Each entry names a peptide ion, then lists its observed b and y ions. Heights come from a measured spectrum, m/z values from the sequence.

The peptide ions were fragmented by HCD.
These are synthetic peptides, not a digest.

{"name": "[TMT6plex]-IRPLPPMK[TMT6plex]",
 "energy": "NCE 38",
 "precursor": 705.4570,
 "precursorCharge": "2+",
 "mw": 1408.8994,
 "MZ": [701.42,376.28,499.36,604.37,343.25,911.56,709.49,534.33,351.21,403.78,1034.64,452.30,507.32,814.51,596.41,1067.66],
 "relInt": [1000,420,320,300,190,190,120,60,40,40,40,30,30,30,20,20],
 "assignment": ["y4","y1","b2","y3","b1","y6","b4","y7++","y4++","b5++","b7","b6++","y2","y5","b3","y7"]}

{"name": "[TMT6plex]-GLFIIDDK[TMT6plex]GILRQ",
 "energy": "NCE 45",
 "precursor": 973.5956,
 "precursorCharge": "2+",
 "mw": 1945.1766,
 "MZ": [287.19,400.28,547.34,943.62,660.43,1058.65,773.51,888.54,586.37,1003.57,303.18,147.08,529.35,709.43,472.32],
 "relInt": [1000,810,770,440,370,210,120,120,100,100,90,50,50,50,40],
 "assignment": ["b1","b2","b3","y6","b4","y7","b5","b6","y5","b7","y2","y1","y4","b9++","y6++"]}

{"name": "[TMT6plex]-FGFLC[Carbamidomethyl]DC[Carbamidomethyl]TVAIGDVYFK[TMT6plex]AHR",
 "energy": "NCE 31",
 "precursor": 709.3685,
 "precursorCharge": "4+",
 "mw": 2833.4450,
 "MZ": [753.42,694.41,661.36,581.33,717.91,802.96,969.47,575.34,853.48,854.44,933.50,175.12,1321.72,632.85,1230.55,525.81,991.01,1129.50,434.26,1050.60,383.21,740.47],
 "relInt": [1000,660,600,540,500,380,350,300,210,190,120,110,110,80,80,70,70,60,50,50,30,30],
 "assignment": ["y11++","b4","y9++","b3","y10++","y12++","b6","y7++","y13++","b5","y14++","y1","y9","y8++","b8","y6++","y15++","b7","b2","y6","y3","y4"]}

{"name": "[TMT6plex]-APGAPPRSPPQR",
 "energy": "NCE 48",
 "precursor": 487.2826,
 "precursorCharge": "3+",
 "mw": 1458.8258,
 "MZ": [455.28,301.21,526.32,175.12,497.28,584.32,438.77,580.32,482.28,400.23,467.76,398.26,303.18,419.24,531.79,249.15,503.28,623.37,643.36,934.52],
 "relInt": [1000,970,900,780,400,310,230,220,210,150,140,50,40,40,40,20,20,20,20,20],
 "assignment": ["b3","b1","b4","y1","y4","y5","b7++","y11++","b8++","y3","y8++","b2","y2","y7++","y10++","y4++","y9++","b5","b11++","y8"]}

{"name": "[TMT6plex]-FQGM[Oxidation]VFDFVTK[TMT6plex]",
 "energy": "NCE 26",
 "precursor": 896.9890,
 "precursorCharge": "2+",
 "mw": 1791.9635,
 "MZ": [723.46,477.32,1070.52,376.28,377.24,505.30,808.42,838.49,985.56,576.39,709.35,1084.62,1288.68,1316.65,1417.70],
 "relInt": [1000,500,500,375,375,375,250,250,250,125,125,125,125,125,125],
 "assignment": ["y4","y2","b7","y1","b1","b2","b5","y5","y6","y3","b4","y7","y9","b9","b10"]}

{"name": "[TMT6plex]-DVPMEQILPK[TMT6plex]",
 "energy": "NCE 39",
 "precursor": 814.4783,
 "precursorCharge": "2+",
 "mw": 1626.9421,
 "MZ": [473.33,345.20,444.27,929.46,586.41,376.28,801.40,1042.54,672.36,1155.63,1184.69,541.32,699.50,827.56,956.60],
 "relInt": [1000,770,420,210,180,170,140,110,90,50,50,40,40,30,20],
 "assignment": ["y2","b1","b2","b6","y3","y1","b5","b7","b4","b8","y8","b3","y4","y5","y6"]}

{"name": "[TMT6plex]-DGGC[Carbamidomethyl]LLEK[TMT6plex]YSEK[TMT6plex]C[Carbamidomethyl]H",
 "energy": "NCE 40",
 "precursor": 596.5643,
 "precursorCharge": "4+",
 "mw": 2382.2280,
 "MZ": [156.08,619.27,732.35,459.24,345.20,769.91,666.37,705.38,316.11,690.05,673.37,402.22,826.45,889.44,743.39,845.44,445.22,802.41,855.94,974.48,337.19,747.90,791.42,1052.50,526.76,991.52,401.71],
 "relInt": [1000,660,250,220,190,150,140,120,100,100,90,80,80,80,70,70,40,40,40,40,30,30,30,30,20,20,10],
 "assignment": ["y1","b4","b5","b3","b1","y8++","b8++","y7++","y2","b12+++","y3","b2","y9++","y5","b13+++","b6","y5++","y4","b11++","b7","y3++","b9++","b10++","y6","y6++","y12++","y4++"]}

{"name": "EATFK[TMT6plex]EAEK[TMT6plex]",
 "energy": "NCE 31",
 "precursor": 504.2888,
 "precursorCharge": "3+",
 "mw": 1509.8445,
 "MZ": [376.28,531.83,576.36,705.40,655.89,605.37,201.09,468.26,302.13,403.73,806.46,288.68],
 "relInt": [1000,970,820,690,650,580,230,160,100,60,50,20],
 "assignment": ["y1","y5++","y3","y4","y7++","y6++","b2","b6++","b3","b5++","b5","y3++"]}

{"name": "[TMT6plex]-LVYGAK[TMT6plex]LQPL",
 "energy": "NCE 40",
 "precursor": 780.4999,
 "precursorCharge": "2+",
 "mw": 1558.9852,
 "MZ": [343.25,442.32,545.85,666.43,602.40,605.39,733.44,229.15,662.41,955.61,1090.70,1118.68,1217.75,132.10,827.56,1331.85,898.59],
 "relInt": [1000,680,670,560,440,260,250,230,220,80,60,60,60,50,40,30,20],
 "assignment": ["b1","b2","b6++","b8++","b7++","b3","b5","y2","b4","y7","b6","y8","y9","y1","y5","b8","y6"]}

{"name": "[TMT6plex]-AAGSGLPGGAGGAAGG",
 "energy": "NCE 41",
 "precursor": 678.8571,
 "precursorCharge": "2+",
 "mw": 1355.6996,
 "MZ": [686.40,573.32,516.30,301.21,372.24,133.06,429.27,897.50,204.10,840.48,671.31,968.54,1082.58],
 "relInt": [1000,720,130,100,80,60,50,50,40,40,20,10,10],
 "assignment": ["b6","b5","b4","b1","b2","y2","b3","b9","y3","b8","y10","b10","b12"]}

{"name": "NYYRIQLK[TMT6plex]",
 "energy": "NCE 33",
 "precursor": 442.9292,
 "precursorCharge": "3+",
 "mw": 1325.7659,
 "MZ": [525.34,376.28,489.36,606.87,443.81,617.42,730.50,278.11,299.14,597.28],
 "relInt": [1000,630,230,230,220,40,30,20,10,10],
 "assignment": ["y6++","y1","y2","y7++","y5++","y3","y4","b2","b4++","b4"]}

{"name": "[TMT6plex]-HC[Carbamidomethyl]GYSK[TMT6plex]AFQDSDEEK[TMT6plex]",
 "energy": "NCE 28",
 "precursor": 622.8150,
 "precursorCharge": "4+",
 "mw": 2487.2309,
 "MZ": [376.28,505.32,421.56,631.84,397.88,705.37,634.36,596.32,826.92,749.39,367.23,951.45,836.42,927.95,292.64,584.28,769.40,827.94,551.61,264.13,417.69,513.27,618.97,470.58,870.43,374.18,747.34,527.26,552.29,871.45,1079.51,992.47,1061.51,375.20],
 "relInt": [1000,798,702,702,643,571,560,536,369,357,298,250,238,238,226,202,202,143,131,119,107,107,107,83,83,71,71,60,60,60,60,36,36,12],
 "assignment": ["y1","y2","b7+++","b7++","b6+++","b8++","y3","b6++","b10++","y4","b1","y6","y5","b12++","b3++","b3","b9++","y10++","b10+++","b2++","b5++","b9+++","b12+++","b8+++","b11++","b4++","b4","b2","y10+++","y11++","y7","b13++","y14++","y4++"]}

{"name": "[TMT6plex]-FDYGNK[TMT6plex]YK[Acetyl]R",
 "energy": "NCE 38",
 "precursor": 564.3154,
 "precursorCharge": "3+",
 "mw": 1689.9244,
 "MZ": [492.27,600.34,175.12,592.33,758.91,673.86,377.24,657.85,508.29,712.35,345.22,518.81,655.33,433.28,826.39,490.30,1036.61,1199.67,1314.70],
 "relInt": [1000,910,770,440,220,180,170,140,90,80,70,70,70,50,40,30,20,10,10],
 "assignment": ["b2","y7++","y1","b6++","b8++","b7++","b1","y8++","y3","b4","y2","y6++","b3","y4++","b5","y5++","y6","y7","y8"]}